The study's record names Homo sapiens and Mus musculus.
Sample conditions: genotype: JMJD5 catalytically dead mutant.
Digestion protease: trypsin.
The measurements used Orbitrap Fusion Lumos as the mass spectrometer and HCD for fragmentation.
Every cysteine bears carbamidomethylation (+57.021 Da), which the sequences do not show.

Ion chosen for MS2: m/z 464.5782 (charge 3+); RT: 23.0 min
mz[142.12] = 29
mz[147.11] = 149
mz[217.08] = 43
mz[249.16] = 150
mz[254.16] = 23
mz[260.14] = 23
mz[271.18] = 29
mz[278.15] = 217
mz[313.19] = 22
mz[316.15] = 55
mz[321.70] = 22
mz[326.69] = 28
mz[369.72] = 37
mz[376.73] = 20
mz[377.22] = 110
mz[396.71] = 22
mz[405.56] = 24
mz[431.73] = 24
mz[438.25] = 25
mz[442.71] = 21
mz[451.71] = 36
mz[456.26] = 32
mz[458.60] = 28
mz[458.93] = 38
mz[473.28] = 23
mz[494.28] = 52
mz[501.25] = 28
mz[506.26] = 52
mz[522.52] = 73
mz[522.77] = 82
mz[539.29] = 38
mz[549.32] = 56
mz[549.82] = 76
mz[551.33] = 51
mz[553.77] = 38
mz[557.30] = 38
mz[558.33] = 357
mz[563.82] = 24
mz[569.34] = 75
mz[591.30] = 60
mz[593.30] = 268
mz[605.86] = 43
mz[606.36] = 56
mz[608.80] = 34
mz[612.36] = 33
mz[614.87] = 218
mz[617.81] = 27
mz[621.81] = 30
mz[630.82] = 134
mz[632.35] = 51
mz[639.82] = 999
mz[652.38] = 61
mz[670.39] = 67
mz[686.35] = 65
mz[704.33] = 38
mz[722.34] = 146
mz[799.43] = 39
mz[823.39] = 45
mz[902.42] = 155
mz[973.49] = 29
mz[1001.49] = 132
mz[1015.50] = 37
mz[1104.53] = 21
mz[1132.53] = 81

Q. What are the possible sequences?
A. LPRTTTESEVMK
Match confidence: 0.99

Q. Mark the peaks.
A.
* 147.11 = y1+ +K
* 278.15 = y2+ +M
* 377.22 = y3+ +V
* 506.26 = y4+ +E
* 593.30 = y5+ +S
* 722.34 = y6+ +E
* 823.39 = y7+ +T
* 591.30 = y10++ +RTT
* 639.82 = y11++ +P
* 569.34 = b5+
* 670.39 = b6+ +T
* 799.43 = b7+ +E
* 1015.50 = b9+ +SE
* 260.14 = y2-H2O+
* 704.33 = y6-H2O+
* 630.82 = y11-H2O++
* 551.33 = b5-H2O+
* 652.38 = b6-H2O+
* 326.69 = b6-H2O++
* 217.08 = int(ES)
* 254.16 = int(PR)
* 316.15 = int(SEV)
* 456.26 = int(PRTT)
* 557.30 = int(PRTTT)
* 686.35 = int(PRTTTE)

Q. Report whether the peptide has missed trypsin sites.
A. It contains 1, located after R3.